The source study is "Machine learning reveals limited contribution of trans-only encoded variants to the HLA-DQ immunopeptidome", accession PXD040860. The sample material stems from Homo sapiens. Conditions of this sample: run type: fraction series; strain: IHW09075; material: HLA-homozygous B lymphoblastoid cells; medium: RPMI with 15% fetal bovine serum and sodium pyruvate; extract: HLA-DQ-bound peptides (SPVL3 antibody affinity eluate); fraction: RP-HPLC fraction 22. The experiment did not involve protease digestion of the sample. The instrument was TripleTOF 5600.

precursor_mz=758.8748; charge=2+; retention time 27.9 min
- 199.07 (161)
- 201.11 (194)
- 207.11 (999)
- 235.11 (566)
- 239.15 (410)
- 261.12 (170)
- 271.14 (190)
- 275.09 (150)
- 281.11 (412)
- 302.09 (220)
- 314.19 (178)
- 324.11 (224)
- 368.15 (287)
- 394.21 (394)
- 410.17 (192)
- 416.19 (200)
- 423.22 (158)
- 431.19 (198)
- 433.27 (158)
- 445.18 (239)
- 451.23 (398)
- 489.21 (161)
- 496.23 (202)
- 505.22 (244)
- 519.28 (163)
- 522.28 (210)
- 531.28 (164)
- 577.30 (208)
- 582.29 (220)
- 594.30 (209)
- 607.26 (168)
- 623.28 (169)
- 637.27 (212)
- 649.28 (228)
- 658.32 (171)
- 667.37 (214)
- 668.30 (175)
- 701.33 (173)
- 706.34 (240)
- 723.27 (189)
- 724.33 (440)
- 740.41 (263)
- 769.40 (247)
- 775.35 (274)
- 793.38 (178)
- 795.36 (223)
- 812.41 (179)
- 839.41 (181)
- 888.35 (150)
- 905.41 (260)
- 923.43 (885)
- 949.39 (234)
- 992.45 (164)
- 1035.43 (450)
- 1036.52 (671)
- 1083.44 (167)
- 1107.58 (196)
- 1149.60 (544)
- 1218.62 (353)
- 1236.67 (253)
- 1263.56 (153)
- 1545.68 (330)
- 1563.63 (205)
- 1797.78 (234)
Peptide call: GPPAQGSEAQLISFD
P(correct): 0.99
Modified residues: none
Elemental formula: C66H101N17O24
Theoretical neutral mass: 1515.7205 Da
Intensity explained: 34%
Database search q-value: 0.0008
Protein: Hepatocyte growth factor-regulated tyrosine kinase substrate (HGS, O14964)
Location: 763-777
Precursor neutral mass: 1515.735 Da
Order not shown by the fragments: G1-Q5, G6-E8, F14-D15
Ion assignments:
- 199.07 (161) (?)
- 201.11 (194) (?)
- 207.11 (999) (?)
- 235.11 (566) (?)
- 239.15 (410) (?)
- 261.12 (170) (?)
- 271.14 (190) (?)
- 275.09 (150) (?)
- 281.11 (412) (y2)
- 302.09 (220) (?)
- 314.19 (178) (?)
- 324.11 (224) (?)
- 368.15 (287) (y3)
- 394.21 (394) (int(PPAQ))
- 410.17 (192) (?)
- 416.19 (200) (?)
- 423.22 (158) (?)
- 431.19 (198) (?)
- 433.27 (158) (?)
- 445.18 (239) (?)
- 451.23 (398) (b5)
- 489.21 (161) (?)
- 496.23 (202) (?)
- 505.22 (244) (?)
- 519.28 (163) (?)
- 522.28 (210) (?)
- 531.28 (164) (?)
- 577.30 (208) (?)
- 582.29 (220) (?)
- 594.30 (209) (y5)
- 607.26 (168) (?)
- 623.28 (169) (?)
- 637.27 (212) (?)
- 649.28 (228) (?)
- 658.32 (171) (?)
- 667.37 (214) (?)
- 668.30 (175) (?)
- 701.33 (173) (?)
- 706.34 (240) (b8-H2O)
- 723.27 (189) (?)
- 724.33 (440) (b8)
- 740.41 (263) (?)
- 769.40 (247) (?)
- 775.35 (274) (?)
- 793.38 (178) (?)
- 795.36 (223) (b9)
- 812.41 (179) (?)
- 839.41 (181) (?)
- 888.35 (150) (?)
- 905.41 (260) (b10-H2O)
- 923.43 (885) (b10)
- 949.39 (234) (?)
- 992.45 (164) (y9-NH3)
- 1035.43 (450) (?)
- 1036.52 (671) (b11)
- 1083.44 (167) (?)
- 1107.58 (196) (?)
- 1149.60 (544) (b12)
- 1218.62 (353) (b13-H2O)
- 1236.67 (253) (b13)
- 1263.56 (153) (?)
- 1545.68 (330) (?)
- 1563.63 (205) (?)
- 1797.78 (234) (?)